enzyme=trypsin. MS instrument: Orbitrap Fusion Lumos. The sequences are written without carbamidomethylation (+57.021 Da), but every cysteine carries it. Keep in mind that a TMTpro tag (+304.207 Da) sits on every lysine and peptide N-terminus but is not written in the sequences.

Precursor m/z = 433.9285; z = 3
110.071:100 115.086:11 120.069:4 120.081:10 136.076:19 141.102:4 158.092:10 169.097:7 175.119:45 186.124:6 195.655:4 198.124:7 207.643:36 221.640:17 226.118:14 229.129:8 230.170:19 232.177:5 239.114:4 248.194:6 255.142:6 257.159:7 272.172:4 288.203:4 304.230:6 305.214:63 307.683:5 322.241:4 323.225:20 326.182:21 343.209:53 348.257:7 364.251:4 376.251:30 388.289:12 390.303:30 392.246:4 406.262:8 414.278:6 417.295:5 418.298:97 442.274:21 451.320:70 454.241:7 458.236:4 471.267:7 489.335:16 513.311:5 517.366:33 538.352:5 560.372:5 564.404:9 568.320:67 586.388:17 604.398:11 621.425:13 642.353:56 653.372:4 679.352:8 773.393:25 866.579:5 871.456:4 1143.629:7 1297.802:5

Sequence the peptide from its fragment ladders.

Precursor: m/z 433.9285; charge: 3+; neutral mass: 1298.764 Da.

y series | from C-terminus | start H2O + H+ (19.018):
y1 175.119: +156.101 = R
y3 343.209: +168.090 = maybe A + P; order not shown
y4 471.267: +128.058 = Q
y5 568.320: +97.053 = P
Subtracting the last y ion from MH+: 731.45 = a stretch that the mass alone does not identify

b ions, from the N-terminus, starting at a proton (1.007):
b1 418.298: +417.291 = L/I with the terminal +304.21
b2 517.366: +99.068 = V
b3 604.398: +87.032 = S

Between the cleavages of b 604.398 and y 568.320, by the precursor mass: 128.06 = Q

Together the steps give LVSQPQ<gap 168.090>R, with each open stretch written as its mass. Read L as L or I.

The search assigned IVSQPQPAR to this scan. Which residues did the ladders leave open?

PA accounts for the 168.090 gap (calc. 168.090).
Whole peptide: calculated 1298.763 Da, measured 1298.764.

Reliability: 99%
Ions assigned: y1 at 175.119; y3 at 343.209; y4 at 471.267; y5 at 568.320; b1 at 418.298; b2 at 517.366; b3 at 604.398; y1-17 at 158.092; y2-17 at 229.129; y3-17 at 326.182; y4-17 at 454.241; y6-17 at 679.352; b3-18 at 586.388; a1 at 390.303; whole tag at 305.214